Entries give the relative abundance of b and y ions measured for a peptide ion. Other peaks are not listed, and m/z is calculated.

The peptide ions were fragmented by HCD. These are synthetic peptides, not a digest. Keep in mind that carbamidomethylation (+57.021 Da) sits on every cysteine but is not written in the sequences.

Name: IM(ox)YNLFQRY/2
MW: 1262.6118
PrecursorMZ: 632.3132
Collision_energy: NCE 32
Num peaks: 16
182.0812 1 y1
261.1267 29 b2
338.1823 9 y2
424.1901 3 b3
466.2408 13 y3
502.2534 1 y7^2
538.2330 5 b4
541.7762 1 b8^2
575.7711 2 y8^2
613.3093 32 y4
651.3171 2 b5
726.3933 20 y5
798.3855 1 b6
840.4363 42 y6
1003.4996 100 y7
1150.5350 8 y8

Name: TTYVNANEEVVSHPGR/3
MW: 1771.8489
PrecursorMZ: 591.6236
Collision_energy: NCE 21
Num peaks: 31
203.1026 26 b2
232.1404 1 y2
233.6297 1 y4^2
277.1457 1 y5^2
326.6799 1 y6^2
329.1932 5 y3
366.1660 9 b3
376.2141 1 y7^2
440.7354 1 y8^2
465.2344 6 b4
466.2521 3 y4
505.2567 1 y9^2
553.2841 5 y5
562.2782 9 y10^2
579.2773 2 b5
597.7968 12 y11^2
650.3144 1 b6
652.3525 4 y6
654.8182 62 y12^2
704.3524 48 y13^2
722.8388 1 b13^2
751.4210 1 y7
764.3574 1 b7
785.8840 100 y14^2
836.4079 3 y15^2
880.4636 1 y8
893.4000 1 b8
1009.5061 1 y9
1022.4425 1 b9
1121.5110 1 b10
1123.5491 1 y10

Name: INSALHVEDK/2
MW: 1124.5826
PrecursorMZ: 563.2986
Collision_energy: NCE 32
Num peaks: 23
147.1128 16 y1
228.1343 48 b2
262.1397 35 y2
314.1585 3 y5^2
315.1663 14 b3
370.7005 4 y6^2
386.2034 11 b4
391.1823 15 y3
406.2191 4 y7^2
449.7351 24 y8^2
490.2458 29 b9^2
490.2508 29 y4
499.2875 2 b5
506.7565 59 y9^2
627.3097 56 y5
636.3464 10 b6
735.4148 7 b7
740.3937 41 y6
811.4308 30 y7
864.4574 9 b8
898.4629 100 y8
979.4843 6 b9
1012.5058 62 y9

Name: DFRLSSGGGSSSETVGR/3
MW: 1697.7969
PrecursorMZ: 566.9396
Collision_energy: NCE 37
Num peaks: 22
175.1190 73 y1
232.1404 42 y2
263.1026 5 b2
331.2088 39 y3
410.7010 4 b8^2
419.2037 20 b3
432.2565 99 y4
482.7278 3 b10^2
532.2878 9 b4
561.2991 68 y5
619.3198 13 b5
648.3311 100 y6
706.3519 14 b6
735.3632 54 y7
763.3734 19 b7
792.3923 12 y16^2
820.3948 23 b8
822.3952 14 y8
877.4163 45 b9
879.4166 9 y9
936.4381 18 y10
964.4483 15 b10

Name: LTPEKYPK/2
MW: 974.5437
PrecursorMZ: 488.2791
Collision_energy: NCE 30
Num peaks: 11
147.1128 6 y1
215.1390 26 b2
244.1656 7 y2
381.2133 100 y6^2
407.2289 5 y3
431.7371 14 y7^2
535.3239 5 y4
664.3665 4 y5
732.3926 1 b6
761.4192 57 y6
862.4669 2 y7

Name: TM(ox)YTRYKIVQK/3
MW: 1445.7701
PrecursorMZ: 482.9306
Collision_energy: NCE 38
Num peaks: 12
147.1128 100 y1
244.1656 4 y4^2
249.0903 34 b2
275.1714 39 y2
374.2398 40 y3
487.3239 17 y4
518.3191 21 y8^2
537.2761 11 b8^2
599.8508 72 y9^2
673.3685 12 y10^2
778.4822 9 y6
960.4608 9 b7

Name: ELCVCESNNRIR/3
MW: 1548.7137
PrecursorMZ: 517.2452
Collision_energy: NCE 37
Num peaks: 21
175.1190 17 y1
222.6557 1 y3^2
243.1339 3 b2
279.6772 1 y4^2
288.2030 6 y2
336.6986 2 y5^2
380.2146 24 y6^2
403.1646 1 b3
444.3041 1 y3
444.7359 15 y7^2
502.2330 1 b4
524.7513 100 y8^2
558.3470 1 y4
574.2855 61 y9^2
654.3008 62 y10^2
672.3900 1 y5
710.8428 3 y11^2
759.4220 3 y6
888.4646 2 y7
1048.4952 2 y8
1147.5637 1 y9

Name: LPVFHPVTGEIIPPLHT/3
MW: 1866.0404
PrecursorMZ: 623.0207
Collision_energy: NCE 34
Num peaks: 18
120.0655 9 y1
211.1441 9 b2
257.1244 12 y2
282.6606 14 y5^2
339.2027 3 y6^2
446.2580 3 b8^2
467.2613 13 y4
474.7687 3 b9^2
539.2900 12 b10^2
539.3006 12 y10^2
564.3140 100 y5
594.3398 11 b5
677.3981 8 y6
790.4610 5 b7
790.4822 5 y7
948.5302 4 b9
1077.5728 43 b10
1190.6569 18 b11

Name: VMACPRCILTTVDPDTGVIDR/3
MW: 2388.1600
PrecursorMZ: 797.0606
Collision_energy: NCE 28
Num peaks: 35
175.1190 9 y1
231.1162 13 b2
290.1459 2 y2
302.1533 5 b3
403.2299 3 y3
436.7273 22 y8^2
438.1879 1 b7^2
462.1839 3 b4
494.2407 4 y9^2
494.7299 8 b8^2
502.2984 2 y4
551.2719 8 b9^2
559.3198 8 y5
601.7958 3 b10^2
652.3196 2 b11^2
660.3675 21 y6
715.3378 1 b6
759.3673 2 b13^2
775.3945 11 y7
872.4472 100 y8
875.3685 3 b7
964.4990 5 y17^2
987.4742 46 y9
988.4525 27 b8
1044.5143 3 y18^2
1080.0328 13 y19^2
1086.5426 14 y10
1101.5366 16 b9
1145.5531 2 y20^2
1187.5902 8 y11
1202.5842 7 b10
1288.6379 13 y12
1303.6320 4 b11
1402.7003 6 b12
1517.7273 11 b13

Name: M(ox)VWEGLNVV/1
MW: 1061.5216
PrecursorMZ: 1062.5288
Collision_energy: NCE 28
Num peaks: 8
247.1111 77 b2
433.1904 96 b3
562.2330 98 b4
619.2545 58 b5
732.3385 60 b6
816.4250 40 y7
846.3815 68 b7
945.4499 100 b8

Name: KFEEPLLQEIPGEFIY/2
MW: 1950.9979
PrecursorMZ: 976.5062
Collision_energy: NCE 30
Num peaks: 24
182.0812 6 y1
276.1707 2 b2
295.1652 19 y2
405.2133 3 b3
442.2336 3 y3
493.2713 2 b8^2
534.2559 13 b4
557.7926 13 b9^2
614.3346 6 b10^2
631.3086 1 b5
662.8610 2 b11^2
725.3505 99 y6
744.3926 10 b6
755.8930 11 b13^2
829.4272 14 b14^2
838.4345 9 y7
857.4767 23 b7
885.9693 3 b15^2
985.5353 11 b8
1095.5356 1 y9
1114.5779 27 b9
1227.6620 100 b10
1324.7147 1 b11
1510.7788 3 b13

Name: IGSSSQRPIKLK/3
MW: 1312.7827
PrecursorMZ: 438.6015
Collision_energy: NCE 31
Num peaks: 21
147.1128 9 y1
171.1128 6 b2
258.1448 1 b3
260.1969 9 y2
388.2918 3 y3
407.2143 1 b8^2
432.2089 1 b5
441.7978 1 y7^2
485.3138 3 y8^2
527.8038 14 b10^2
528.8298 7 y9^2
572.3458 21 y10^2
584.3458 1 b11^2
598.4286 2 y5
600.8566 100 y11^2
754.5298 1 y6
813.4213 4 b8
882.5883 1 y7
926.5054 1 b9
969.6204 1 y8
1054.6003 6 b10